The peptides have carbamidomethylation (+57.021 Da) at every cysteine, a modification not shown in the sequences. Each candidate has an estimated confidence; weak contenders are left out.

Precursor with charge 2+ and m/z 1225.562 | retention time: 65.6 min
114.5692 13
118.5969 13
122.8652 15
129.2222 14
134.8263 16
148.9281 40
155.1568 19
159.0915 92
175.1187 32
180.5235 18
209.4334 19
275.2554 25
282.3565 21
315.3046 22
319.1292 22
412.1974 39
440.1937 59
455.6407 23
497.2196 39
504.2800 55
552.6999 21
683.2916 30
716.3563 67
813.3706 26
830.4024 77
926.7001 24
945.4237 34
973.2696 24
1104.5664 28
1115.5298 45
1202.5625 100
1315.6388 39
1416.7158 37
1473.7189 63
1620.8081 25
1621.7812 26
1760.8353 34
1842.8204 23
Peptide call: [-17.0265]-QAAWWGM[+15.9949]FGTLSGLDNPDELSR [99%]
Theoretical neutral mass: 2449.1009 Da | Bonds covered: 11 of 21 | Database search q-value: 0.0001 | Measured neutral mass: 2449.109 Da | Order taken from the database: Q1-W4, W5-G6, M7-F8, G9-T10, G13-L14, P17-D18, E19-S21
Peak identities: y1 +R 175.1187 | y4 +ELS 504.2800 | y6 +PD 716.3563 | y7 +N 830.4024 | y8 +D 945.4237 | y10 +GL 1115.5298 | y11 +S 1202.5625 | y12 +L 1315.6388 | y14 +GT 1473.7189 | b4 440.1937 | b6 +WG 683.2916 | y7-NH3 813.3706 | y17-CH4SO 1760.8353 | a4 412.1974 | W immonium 159.0915

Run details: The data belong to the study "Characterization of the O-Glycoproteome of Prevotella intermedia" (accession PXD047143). Derived from Prevotella intermedia ATCC 25611 = DSM 20706. Proteins were cut into peptides with trypsin. Mass spectrometer: Orbitrap Fusion Lumos.